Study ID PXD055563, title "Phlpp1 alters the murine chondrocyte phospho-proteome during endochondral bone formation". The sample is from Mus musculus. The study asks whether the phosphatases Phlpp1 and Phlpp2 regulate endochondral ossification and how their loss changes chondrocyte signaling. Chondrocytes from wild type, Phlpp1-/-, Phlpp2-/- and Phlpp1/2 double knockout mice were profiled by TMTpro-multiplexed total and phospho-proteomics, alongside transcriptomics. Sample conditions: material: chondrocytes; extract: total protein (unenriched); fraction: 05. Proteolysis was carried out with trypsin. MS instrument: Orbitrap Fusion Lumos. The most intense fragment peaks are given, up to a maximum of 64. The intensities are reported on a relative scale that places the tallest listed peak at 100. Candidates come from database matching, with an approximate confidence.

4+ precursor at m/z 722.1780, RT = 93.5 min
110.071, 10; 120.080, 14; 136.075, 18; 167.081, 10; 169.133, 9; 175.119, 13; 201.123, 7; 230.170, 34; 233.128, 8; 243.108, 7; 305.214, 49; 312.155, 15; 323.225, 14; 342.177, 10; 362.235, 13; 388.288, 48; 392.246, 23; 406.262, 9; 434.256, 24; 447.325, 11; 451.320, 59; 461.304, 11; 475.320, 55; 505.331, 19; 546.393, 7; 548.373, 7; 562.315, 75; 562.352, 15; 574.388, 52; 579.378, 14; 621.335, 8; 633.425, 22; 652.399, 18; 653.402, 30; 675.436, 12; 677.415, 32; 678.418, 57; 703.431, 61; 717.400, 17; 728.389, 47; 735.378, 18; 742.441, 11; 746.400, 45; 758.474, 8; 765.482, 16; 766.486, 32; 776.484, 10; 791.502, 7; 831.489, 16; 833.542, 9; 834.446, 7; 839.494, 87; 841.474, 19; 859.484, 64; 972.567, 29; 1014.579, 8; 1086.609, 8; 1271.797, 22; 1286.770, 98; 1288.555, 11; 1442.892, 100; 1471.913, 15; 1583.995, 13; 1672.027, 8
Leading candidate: [TMTpro]-EQPSLLNQSLSLK[TMTpro]PYQK[TMTpro]
Confidence in the match: 0.99
Other possibilities: -
Formula: C112[13C]21H220N26[15N]6O37
Calculated monoisotopic mass: 2884.6844 Da
Matched intensity: 40%
Protein match: SWI/SNF-related matrix-associated actin-dependent regulator of chromatin subfamily A containing DEAD/H box 1 (Smarcad1, Q04692)
Observed mass: 2884.683 Da
Residues whose order the peaks leave open: P3-S4, S9-L10, S11-L12
Fragment assignments: imm(Y) 136.075, tag ion 305.214, a1 406.262, b1 434.256, y1 451.320, b2 562.315, y2-NH3 562.352, y2 579.378, internal-SLK[TMTpro] 633.425, b4-H2O 728.389, y3 742.441, b4 746.400, a5 831.489, y4 839.494, b5-H2O 841.474, b5 859.484, b6 972.567, b7 1086.609, y5 1271.797, y7 1471.913, y9 1672.027